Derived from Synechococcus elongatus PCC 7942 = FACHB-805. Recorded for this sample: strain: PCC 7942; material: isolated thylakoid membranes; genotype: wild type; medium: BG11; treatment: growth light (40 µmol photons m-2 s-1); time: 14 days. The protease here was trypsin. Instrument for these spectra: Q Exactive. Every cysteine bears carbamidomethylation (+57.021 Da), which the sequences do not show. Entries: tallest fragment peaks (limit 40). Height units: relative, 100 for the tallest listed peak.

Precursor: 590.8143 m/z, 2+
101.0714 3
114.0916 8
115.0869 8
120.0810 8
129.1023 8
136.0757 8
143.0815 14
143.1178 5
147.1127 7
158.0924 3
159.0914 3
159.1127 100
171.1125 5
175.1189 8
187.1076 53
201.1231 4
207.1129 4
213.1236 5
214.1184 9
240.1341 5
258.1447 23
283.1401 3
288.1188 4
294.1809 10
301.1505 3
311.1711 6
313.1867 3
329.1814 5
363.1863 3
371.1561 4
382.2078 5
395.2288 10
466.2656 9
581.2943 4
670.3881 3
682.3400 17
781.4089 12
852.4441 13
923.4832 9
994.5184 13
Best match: SVAAAVTDATFK
ID confidence: 99%
Alternative assignments: none found
Molecular formula: C52H85N13O18; Theoretical neutral mass: 1179.6136 Da; Precursor error: +0.4 ppm; Intensity explained: 87%; Bond coverage: 10 of 11; From protein: Thioredoxin 1 (trxA, P12243); Protein's organism: Synechococcus elongatus; Stretches of unproven order: S1-V2
Explained peaks: 147.1127 is y1, 294.1809 is y2, 395.2288 is y3, 466.2656 is y4, 581.2943 is y5, 682.3400 is y6, 781.4089 is y7, 852.4441 is y8, 923.4832 is y9, 994.5184 is y10, 187.1076 is b2, 258.1447 is b3, 329.1814 is b4, 129.1023 is y1-H2O, 240.1341 is b3-H2O, 311.1711 is b4-H2O, 382.2078 is b5-H2O, 159.1127 is a2, 115.0869 is internal AA-CO, 143.0815 is internal AA, 143.1178 is internal VA-CO, 171.1125 is internal VA, 201.1231 is internal VT, 214.1184 is internal AAA, 288.1188 is internal TDA, 313.1867 is internal VAAA, 120.0810 is Imm-F